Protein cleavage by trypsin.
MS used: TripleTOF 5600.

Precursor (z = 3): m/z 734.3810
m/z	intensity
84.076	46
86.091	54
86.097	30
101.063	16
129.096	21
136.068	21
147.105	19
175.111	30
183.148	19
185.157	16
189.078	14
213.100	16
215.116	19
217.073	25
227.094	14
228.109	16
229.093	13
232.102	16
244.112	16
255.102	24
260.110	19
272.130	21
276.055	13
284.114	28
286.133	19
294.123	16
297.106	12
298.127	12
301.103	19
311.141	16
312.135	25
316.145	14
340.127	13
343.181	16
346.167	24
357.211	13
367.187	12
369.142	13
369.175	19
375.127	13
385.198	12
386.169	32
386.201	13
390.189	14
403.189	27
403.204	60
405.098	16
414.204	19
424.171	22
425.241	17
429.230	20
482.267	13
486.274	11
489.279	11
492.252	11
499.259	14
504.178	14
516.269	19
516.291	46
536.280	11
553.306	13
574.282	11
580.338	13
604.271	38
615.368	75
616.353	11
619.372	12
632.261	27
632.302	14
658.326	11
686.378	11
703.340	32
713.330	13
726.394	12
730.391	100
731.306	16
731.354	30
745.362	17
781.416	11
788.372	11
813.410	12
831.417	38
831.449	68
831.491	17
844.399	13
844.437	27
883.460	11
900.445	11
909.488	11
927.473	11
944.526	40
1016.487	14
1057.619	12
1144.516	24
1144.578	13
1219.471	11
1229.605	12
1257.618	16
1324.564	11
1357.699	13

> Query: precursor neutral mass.
2200.121 Da, obtained as 3 × (m/z − 1.00728).

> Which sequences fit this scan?
  KEDC[Carbamidomethyl]VVIGDQLLTDVLGGNR (high, 99%)

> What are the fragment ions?
  403.204 y4
  516.291 y5
  615.368 y6
  730.391 y7
  831.417 y8
  944.526 y9
  1057.619 y10
  1357.699 y13
  632.261 b5
  844.437 b7
  1016.487 b9
  1144.516 b10
  1257.618 b11
  272.130 y2-NH3
  385.198 y4-H2O
  499.259 y5-NH3
  813.410 y8-H2O
  927.473 y9-NH3
  713.330 b6-H2O
  414.204 b7-NH3^2
  229.093 GGN internal
  504.178 EDC[Carbamidomethyl]V internal
  86.097 immonium L/I

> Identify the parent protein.
Probable phosphatase YqeG (yqeG, P54452), residues 110 to 129.

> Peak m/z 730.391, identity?
Ion y7 is the peak at m/z 730.391: the last 7 residues (DVLGGNR), charge 1+.